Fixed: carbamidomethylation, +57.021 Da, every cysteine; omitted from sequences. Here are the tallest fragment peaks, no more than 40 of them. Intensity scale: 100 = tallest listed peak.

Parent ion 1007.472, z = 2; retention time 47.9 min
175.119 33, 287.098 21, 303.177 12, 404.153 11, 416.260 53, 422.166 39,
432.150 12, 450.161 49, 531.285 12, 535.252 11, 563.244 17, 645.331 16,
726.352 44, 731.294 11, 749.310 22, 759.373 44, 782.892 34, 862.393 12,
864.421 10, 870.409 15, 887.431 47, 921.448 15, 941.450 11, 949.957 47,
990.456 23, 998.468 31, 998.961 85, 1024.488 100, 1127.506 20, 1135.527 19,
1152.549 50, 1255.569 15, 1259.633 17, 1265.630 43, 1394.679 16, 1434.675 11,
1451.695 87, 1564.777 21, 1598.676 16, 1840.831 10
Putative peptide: DGGGYIGELQHQNNDLQR
Conf.: very high
Alternatives: none in contention
PTMs: none | Chemical formula: C83H128N28O31 | Theoretical neutral mass: 2012.9300 Da | Share of listed intensity explained: 97% | Bonds covered: 16 of 17 | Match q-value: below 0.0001 | Protein match: Trichohyalin (100123358, A0A7M7IVG6) | Taxon: Nasonia vitripennis | Precursor neutral mass: 2012.929 Da
Assignments: 1024.49 is y8; 1451.70 is y12; 998.96 is prec-NH3 2+; 416.26 is y3; 1152.55 is y9; 450.16 is b5; 949.96 is y17 2+; 887.43 is y7; 759.37 is y6; 726.35 is y12 2+; 1265.63 is y10; 422.17 is a5; 782.89 is y13 2+; 175.12 is y1; 998.47 is prec-H2O 2+; 990.46 is b10; 749.31 is b8; 1564.78 is y13; 287.10 is b4; 1127.51 is b11; 1135.53 is y9-NH3; 563.24 is b6; 645.33 is y5; 1598.68 is b15; 1394.68 is y11; 921.45 is y16 2+; 1255.57 is b12; 870.41 is y7-NH3; 862.39 is b9; 303.18 is y2; 432.15 is b5-H2O; 531.29 is y4; 731.29 is b8-H2O; 941.45 is y17-NH3 2+; 535.25 is a6; 1434.68 is y12-NH3; 864.42 is y14 2+

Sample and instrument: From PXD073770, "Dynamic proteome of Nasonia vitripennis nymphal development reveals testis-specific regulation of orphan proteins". The sample comes from Nasonia vitripennis. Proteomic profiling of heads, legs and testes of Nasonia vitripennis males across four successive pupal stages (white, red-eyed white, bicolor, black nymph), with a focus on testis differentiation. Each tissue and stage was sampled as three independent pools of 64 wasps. Proteins were subjected to digestion with trypsin. The peptides were measured on Q Exactive HF.